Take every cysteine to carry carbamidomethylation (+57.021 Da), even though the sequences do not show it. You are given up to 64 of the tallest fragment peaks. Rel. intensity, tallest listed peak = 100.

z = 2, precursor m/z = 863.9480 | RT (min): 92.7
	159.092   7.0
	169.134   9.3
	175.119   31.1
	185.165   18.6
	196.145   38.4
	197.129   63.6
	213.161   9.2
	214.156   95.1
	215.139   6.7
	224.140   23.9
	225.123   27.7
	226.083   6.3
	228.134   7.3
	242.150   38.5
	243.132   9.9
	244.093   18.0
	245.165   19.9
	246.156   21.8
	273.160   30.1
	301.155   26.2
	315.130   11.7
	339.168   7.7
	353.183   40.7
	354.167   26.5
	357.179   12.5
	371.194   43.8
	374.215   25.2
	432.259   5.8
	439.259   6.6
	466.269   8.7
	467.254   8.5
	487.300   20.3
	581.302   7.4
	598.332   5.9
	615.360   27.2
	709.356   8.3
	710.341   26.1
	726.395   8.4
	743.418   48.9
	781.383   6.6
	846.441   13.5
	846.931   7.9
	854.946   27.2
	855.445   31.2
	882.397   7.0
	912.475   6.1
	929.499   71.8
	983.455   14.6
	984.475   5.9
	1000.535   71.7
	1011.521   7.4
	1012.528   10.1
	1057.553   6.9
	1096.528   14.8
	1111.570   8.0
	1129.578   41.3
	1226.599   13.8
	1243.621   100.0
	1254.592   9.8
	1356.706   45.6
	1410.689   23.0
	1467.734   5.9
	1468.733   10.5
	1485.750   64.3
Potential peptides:
#1 QIEINEAWQQLQAR (confidence 0.99)
Error: +0.9 ppm
Explained intensity: 75%
Cleavages seen: 12 of 13
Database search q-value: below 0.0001
Precursor neutral mass: 1725.881 Da
Fragment ions:
175.119 → y1 +R
246.156 → y2 +A
374.215 → y3 +Q
487.300 → y4 +L
615.360 → y5 +Q
743.418 → y6 +Q
929.499 → y7 +W
1000.535 → y8 +A
1129.578 → y9 +E
1243.621 → y10 +N
1356.706 → y11 +I
1485.750 → y12 +E
242.150 → b2 +QI
371.194 → b3 +E
984.475 → b8
598.332 → y5-NH3
726.395 → y6-NH3
912.475 → y7-NH3
1111.570 → y9-H2O
1226.599 → y10-NH3
1467.734 → y12-H2O
1468.733 → y12-NH3
224.140 → b2-H2O
225.123 → b2-NH3
353.183 → b3-H2O
354.167 → b3-NH3
466.269 → b4-H2O
467.254 → b4-NH3
709.356 → b6-H2O
710.341 → b6-NH3
781.383 → b7-NH3
214.156 → a2
854.946 → prec-H2O^2
855.445 → prec-NH3^2
226.083 → internal-NE-H2O
228.134 → internal-IN
244.093 → internal-NE
315.130 → internal-NEA
339.168 → internal-EIN-H2O
357.179 → internal-EIN
159.092 → immonium W

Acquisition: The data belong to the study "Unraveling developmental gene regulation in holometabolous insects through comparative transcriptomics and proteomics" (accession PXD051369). The sample comes from Bombyx mori. Sample details: material: whole animal; time: pupa, day 3 post-pupation; stage: pupa. The protease here was trypsin. Which instrument and fragmentation? Orbitrap Exploris 480 and HCD.